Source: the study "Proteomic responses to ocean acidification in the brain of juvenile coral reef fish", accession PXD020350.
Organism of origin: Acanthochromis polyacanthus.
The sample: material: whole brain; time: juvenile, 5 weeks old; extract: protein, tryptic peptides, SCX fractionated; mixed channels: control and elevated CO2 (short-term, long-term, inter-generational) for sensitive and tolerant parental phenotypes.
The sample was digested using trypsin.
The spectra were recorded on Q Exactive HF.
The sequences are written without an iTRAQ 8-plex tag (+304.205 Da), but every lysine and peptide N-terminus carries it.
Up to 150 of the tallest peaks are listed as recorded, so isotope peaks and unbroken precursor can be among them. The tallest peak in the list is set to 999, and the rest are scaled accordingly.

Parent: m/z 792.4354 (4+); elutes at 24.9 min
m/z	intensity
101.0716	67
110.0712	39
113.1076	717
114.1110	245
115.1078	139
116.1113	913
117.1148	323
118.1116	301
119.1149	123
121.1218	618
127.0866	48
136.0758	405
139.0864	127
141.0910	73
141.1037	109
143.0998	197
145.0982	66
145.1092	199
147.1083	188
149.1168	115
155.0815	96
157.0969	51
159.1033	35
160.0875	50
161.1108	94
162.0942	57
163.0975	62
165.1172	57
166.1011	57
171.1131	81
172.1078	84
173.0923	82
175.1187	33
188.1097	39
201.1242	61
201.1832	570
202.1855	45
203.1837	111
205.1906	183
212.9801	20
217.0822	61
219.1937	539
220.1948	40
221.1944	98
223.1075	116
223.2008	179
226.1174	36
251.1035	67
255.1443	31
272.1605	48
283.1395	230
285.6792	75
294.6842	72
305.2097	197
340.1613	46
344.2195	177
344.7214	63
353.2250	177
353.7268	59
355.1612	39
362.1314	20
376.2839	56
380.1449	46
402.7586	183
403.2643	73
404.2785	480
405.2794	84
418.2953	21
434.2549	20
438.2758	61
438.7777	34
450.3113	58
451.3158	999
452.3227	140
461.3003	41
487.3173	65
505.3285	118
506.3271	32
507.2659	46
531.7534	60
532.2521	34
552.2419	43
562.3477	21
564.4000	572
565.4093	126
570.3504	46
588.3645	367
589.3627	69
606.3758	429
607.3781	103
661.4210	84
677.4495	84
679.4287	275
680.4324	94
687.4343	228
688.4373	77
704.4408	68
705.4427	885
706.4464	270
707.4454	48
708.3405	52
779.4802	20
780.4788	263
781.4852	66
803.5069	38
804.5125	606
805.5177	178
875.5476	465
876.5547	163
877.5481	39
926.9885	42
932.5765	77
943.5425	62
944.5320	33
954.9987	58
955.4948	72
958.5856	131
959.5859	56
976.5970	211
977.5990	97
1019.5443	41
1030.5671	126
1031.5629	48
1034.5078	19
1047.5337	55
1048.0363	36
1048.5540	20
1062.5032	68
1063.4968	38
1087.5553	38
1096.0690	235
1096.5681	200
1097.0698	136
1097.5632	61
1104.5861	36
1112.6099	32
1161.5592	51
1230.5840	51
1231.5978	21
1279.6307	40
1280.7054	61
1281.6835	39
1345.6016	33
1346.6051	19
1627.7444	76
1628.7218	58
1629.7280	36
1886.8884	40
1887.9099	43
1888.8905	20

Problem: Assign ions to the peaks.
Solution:
451.32	y1
564.40	y2
679.43	y3
780.48	y4
943.54	y5
1030.57	y6
955.00	y14^2+
1047.53	y16^2+
1096.07	y17^2+
404.28	b1
505.33	b2
606.38	b3
705.44	b4
804.51	b5
875.55	b6
976.60	b7
1019.54	b17^2+
661.42	y3-18
1087.56	y17-17^2+
487.32	b2-18
588.36	b3-18
687.43	b4-18
958.59	b7-18
376.28	a1
677.45	a4
127.09	internal PG-28
145.10	internal AT-28
155.08	internal PG
171.11	internal VA
173.09	internal AT
201.12	internal TV
217.08	internal TD
223.11	internal SY-28
226.12	internal PQ
251.10	internal SY
272.16	internal VAT
283.14	internal PGQ
340.16	internal PGQG
355.16	internal PQE
362.13	internal YTD-18
380.14	internal YTD
552.24	internal PGQGPD
101.07	imm Q
136.08	imm Y
305.21	intact tag
113.11	tag reporter
114.11	tag reporter
115.11	tag reporter
116.11	tag reporter
117.11	tag reporter
118.11	tag reporter
119.11	tag reporter
121.12	tag reporter
405.28	b1 M+1
452.32	y1 M+1
506.33	b2 M+1
589.36	b3-18 M+1
607.38	b3 M+1
680.43	y3 M+1
688.44	b4-18 M+1
706.45	b4 M+1
707.45	b4 M+2
781.49	y4 M+1
805.52	b5 M+1
876.55	b6 M+1
955.49	y14^2+ M+1
959.59	b7-18 M+1
977.60	b7 M+1
1031.56	y6 M+1
1048.04	y16^2+ M+1
1096.57	y17^2+ M+1
1097.07	y17^2+ M+2
1097.56	y17^2+ M+3

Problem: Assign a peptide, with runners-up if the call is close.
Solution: VTTVVATPGQGPDRPQEVSYTDIK
Match confidence: firm

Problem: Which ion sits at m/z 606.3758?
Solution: m/z 606.3758 corresponds to b3, i.e. the first 3 residues (VTT), charge 1+.

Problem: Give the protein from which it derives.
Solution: [tau protein] kinase (A0A3Q1ENT3), residues 64 to 87 (not unique: other genes encoding it, 1).